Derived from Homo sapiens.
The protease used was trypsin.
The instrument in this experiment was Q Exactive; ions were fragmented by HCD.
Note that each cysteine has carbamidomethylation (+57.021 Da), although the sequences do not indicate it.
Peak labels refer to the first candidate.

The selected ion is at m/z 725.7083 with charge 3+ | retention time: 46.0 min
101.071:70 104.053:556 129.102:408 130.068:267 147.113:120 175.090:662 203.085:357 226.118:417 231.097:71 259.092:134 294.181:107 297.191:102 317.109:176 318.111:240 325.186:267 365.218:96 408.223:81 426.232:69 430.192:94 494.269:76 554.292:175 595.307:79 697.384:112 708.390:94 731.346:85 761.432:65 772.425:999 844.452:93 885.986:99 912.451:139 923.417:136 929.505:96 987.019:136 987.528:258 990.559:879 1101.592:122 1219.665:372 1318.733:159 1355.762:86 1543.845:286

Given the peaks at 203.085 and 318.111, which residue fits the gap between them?
The residue matching the gap of 115.026 is aspartate (D), residue mass 115.027.

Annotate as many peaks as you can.
y1 +K 147.11 | y2 +F 294.18 | y3 +A 365.22 | y5 +TE 595.31 | y6 +L 708.39 | y9 +PGK 990.56 | y11 +TQ 1219.67 | y12 +V 1318.73 | y14 +PQ 1543.85 | y14++ 772.43 | y17++ +GGL 885.99 | y18++ +S 929.51 | y19++ +D 987.02 | b2 +MA 203.09 | b3 +D 318.11 | y1-H2O 129.10 | y10-NH3 1101.59 | a2 175.09 | int. PQ 226.12 | int. TE 231.10 | int. DSGG 317.11 | int. PQV 325.19 | int. PQVT 426.23 | int. PQVTQ 554.29 | imm. Q 101.07 | imm. M 104.05 | y19++ isotope 987.53

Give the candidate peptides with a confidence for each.
* MADSGGLPQVTQPGKLTEAFK - 99%